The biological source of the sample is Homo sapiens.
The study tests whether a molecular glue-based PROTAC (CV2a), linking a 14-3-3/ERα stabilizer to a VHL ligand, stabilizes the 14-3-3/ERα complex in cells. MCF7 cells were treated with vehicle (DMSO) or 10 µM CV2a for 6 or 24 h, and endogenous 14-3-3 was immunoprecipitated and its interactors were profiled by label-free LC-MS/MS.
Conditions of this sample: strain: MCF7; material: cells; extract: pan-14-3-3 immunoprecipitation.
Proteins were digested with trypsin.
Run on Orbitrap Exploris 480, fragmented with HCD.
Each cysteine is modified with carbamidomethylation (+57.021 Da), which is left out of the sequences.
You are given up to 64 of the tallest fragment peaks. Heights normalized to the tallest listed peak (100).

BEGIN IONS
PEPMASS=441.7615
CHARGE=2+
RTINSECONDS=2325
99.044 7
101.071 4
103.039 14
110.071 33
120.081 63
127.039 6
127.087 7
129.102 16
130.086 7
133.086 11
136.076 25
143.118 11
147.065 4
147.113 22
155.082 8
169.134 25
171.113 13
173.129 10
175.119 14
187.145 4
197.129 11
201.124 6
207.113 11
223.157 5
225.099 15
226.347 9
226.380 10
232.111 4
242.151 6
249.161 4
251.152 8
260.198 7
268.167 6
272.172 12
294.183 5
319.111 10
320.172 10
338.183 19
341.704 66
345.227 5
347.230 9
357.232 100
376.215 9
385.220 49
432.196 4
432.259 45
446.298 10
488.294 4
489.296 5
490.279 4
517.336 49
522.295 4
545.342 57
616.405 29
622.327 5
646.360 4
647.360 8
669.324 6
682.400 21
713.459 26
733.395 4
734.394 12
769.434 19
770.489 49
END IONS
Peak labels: 110.071 [imm. H], 173.129 [a_2], 175.119 [y_1], 201.124 [b_2], 320.172 [b_3-H2O], 338.183 [b_3], 341.704 [y_5++], 432.259 [y_3], 545.342 [y_4], 682.400 [y_5]
Candidates, best first:
#1 VTHIEKR, 75%
Observed mass: 881.508 Da
Probable co-eluting peptide: LGPVAVSIK, charge 2, m/z 442.28; its peaks: 147.113 [y_1], 171.113 [b_2], 260.198 [y_2], 268.167 [b_3], 347.230 [y_3], 446.298 [y_4], 517.336 [y_5], 616.405 [y_6], 713.459 [y_7]